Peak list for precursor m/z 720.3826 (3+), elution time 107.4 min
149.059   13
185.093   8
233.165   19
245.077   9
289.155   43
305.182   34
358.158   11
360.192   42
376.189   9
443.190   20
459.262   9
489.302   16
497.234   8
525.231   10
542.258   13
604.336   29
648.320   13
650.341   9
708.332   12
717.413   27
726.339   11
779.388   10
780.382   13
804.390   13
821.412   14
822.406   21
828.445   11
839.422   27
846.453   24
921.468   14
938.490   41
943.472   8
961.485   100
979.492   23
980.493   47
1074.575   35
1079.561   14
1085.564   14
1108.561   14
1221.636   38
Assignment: VAGENAPSIVFIDEIDAIGTK [near certain, 99%]
Theoretical neutral mass: 2158.1158 Da
Error: +4.7 ppm
Share of listed intensity explained: 63%
Bond coverage: 11 of 20
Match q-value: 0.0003
Protein: 26S proteasome regulatory subunit 4 homolog (RPT2, P40327)
Protein's organism: Saccharomyces cerevisiae
Precursor neutral mass: 2158.126 Da
Order not fixed by the main ion series: V1-A6, P7-S8, A17-I18, G19-K21
Assigned peaks:
149.059   13 [?]
185.093   8 [PS internal]
233.165   19 [?]
245.077   9 [DE internal]
289.155   43 [?]
305.182   34 [y3+]
358.158   11 [IDE internal]
360.192   42 [?]
376.189   9 [FID internal]
443.190   20 [?]
459.262   9 [?]
489.302   16 [y5+]
497.234   8 [?]
525.231   10 [b6-NH3+]
542.258   13 [b6+]
604.336   29 [y6+]
648.320   13 [?]
650.341   9 [?]
708.332   12 [b8-H2O+]
717.413   27 [y7+]
726.339   11 [b8+]
779.388   10 [?]
780.382   13 [?]
804.390   13 [?]
821.412   14 [b9-H2O+]
822.406   21 [b9-NH3+]
828.445   11 [y8-H2O+]
839.422   27 [b9+]
846.453   24 [y8+]
921.468   14 [b10-NH3+]
938.490   41 [b10+]
943.472   8 [y9-H2O+]
961.485   100 [y9+]
979.492   23 [?]
980.493   47 [?]
1074.575   35 [y10+]
1079.561   14 [?]
1085.564   14 [b11+]
1108.561   14 [?]
1221.636   38 [y11+]

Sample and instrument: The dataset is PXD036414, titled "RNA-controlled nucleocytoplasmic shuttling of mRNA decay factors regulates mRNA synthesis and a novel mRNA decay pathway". The sample was taken from Saccharomyces cerevisiae. Enzyme: trypsin. Instrument: Q Exactive; fragmentation: HCD.